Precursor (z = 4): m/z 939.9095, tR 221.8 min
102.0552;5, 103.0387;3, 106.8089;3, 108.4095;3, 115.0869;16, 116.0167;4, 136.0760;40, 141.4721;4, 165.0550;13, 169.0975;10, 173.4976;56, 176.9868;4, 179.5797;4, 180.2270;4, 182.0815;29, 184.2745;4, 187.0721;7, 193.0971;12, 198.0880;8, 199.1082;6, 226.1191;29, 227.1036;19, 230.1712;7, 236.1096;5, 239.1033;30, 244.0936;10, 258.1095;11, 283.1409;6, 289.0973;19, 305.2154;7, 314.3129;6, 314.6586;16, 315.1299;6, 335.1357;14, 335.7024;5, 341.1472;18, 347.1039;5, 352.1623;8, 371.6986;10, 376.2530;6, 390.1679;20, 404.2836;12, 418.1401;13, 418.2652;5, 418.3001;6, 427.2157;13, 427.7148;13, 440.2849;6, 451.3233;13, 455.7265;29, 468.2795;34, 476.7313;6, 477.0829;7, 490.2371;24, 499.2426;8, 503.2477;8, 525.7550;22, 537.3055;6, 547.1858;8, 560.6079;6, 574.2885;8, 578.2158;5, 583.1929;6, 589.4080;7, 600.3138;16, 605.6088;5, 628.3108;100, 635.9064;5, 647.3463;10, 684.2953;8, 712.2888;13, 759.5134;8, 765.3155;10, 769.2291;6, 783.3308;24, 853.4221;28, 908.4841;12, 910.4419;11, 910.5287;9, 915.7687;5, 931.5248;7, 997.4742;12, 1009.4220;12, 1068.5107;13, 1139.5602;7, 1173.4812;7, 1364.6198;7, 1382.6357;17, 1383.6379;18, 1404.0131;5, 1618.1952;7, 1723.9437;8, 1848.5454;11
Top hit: [TMTpro]-YC[Carbamidomethyl]PQGSAADGAPAGDGQGEAPEYLAYC[Carbamidomethyl]QEEAGY (0.90)
PTMs: a TMTpro tag on the N-terminus, carbamidomethylation on C2 and carbamidomethylation on C27
Formula: C154[13C]7H231N39[15N]2O59S2
Theoretical neutral mass: 3755.5953 Da
Mass error: +3.6 ppm
Share of listed intensity explained: 45%
Bonds covered: 10 of 32
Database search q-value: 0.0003
Protein match: Calponin-2 (Cnn2, Q08093)
Residues: 273-305
Neutral mass: 3755.609 Da
Ions assigned:
Imm-E 102.06
Imm-Y 136.08
y1 182.08
internal GAP 226.12
y2 239.10
internal ADG 244.09
internal AAD 258.11
internal PQG 283.14
tag ion 305.22
internal QGE 315.13
internal DGAP 341.15
internal PEY 390.17
internal C[Carbamidomethyl]QE 418.14
a1 440.28
b1 468.28
internal PEYL 503.25
internal C[Carbamidomethyl]QEE 547.19
internal PEYLA 574.29
a2 600.31
b2 628.31
b4 853.42
b5 910.44
b6 997.47
b7 1068.51
b8 1139.56
b11-H2O 1364.62
b11 1382.64
b11 iso1 1383.64

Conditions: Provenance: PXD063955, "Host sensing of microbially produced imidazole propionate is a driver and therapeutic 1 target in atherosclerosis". The biological source of the sample is Mus musculus. The proteins were cleaved with trypsin. Fragmentation by HCD; spectra measured on Orbitrap Fusion.